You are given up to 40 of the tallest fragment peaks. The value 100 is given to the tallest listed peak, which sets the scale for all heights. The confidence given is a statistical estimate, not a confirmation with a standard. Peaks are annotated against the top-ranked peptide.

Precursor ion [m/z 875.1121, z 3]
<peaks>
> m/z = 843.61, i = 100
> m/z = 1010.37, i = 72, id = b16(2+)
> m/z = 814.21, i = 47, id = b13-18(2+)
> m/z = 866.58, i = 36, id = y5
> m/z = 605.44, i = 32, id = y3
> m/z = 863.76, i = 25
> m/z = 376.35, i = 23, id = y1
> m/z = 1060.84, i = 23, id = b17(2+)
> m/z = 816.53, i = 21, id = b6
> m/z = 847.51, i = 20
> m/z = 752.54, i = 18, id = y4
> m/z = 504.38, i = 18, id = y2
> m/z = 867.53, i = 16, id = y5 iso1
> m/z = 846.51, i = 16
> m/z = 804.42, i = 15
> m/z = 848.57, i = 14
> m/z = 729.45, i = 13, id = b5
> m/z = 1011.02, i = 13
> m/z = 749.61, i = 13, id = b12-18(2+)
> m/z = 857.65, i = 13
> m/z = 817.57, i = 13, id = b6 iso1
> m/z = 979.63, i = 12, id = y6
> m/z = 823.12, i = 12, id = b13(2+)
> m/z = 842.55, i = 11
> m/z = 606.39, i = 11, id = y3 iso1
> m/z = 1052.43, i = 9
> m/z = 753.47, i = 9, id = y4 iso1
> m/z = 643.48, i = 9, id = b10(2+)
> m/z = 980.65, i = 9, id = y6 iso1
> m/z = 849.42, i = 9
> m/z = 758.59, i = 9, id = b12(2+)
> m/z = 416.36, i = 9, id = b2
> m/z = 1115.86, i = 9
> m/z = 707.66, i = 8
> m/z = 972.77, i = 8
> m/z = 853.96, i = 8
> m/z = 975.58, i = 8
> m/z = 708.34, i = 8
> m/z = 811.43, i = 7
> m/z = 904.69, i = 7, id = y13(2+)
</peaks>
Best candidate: (+229.16)-VSPESSPDQEETEINFTQK(+229.16)
Assignment confidence: firm
Molecular formula: C107[13C]8H181N25[15N]2O42
Precursor error: +3.0 ppm
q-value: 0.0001
Taxon: Homo sapiens
Measured neutral mass: 2622.314 Da
Residues the ladder does not order: V1-S2, P3-S5, P7-E10, E11-T12

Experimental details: The material is from Homo sapiens. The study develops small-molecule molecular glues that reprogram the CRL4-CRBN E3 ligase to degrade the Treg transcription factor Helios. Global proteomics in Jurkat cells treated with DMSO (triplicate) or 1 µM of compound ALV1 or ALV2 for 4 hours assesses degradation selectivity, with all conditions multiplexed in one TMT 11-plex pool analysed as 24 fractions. Experimental condition: run type: fraction series; strain: Jurkat; material: cells; health: T-cell acute lymphoblastic leukemia cell line; time: 4 hours; tmt channels: vehicle (DMSO) x3, ALV1 1 µM, ALV2 1 µM; fraction: 8. Peptides were produced with trypsin as the protease. Acquired on Orbitrap Fusion Lumos with CID. The fragment scans are low resolution (about ±0.5 m/z).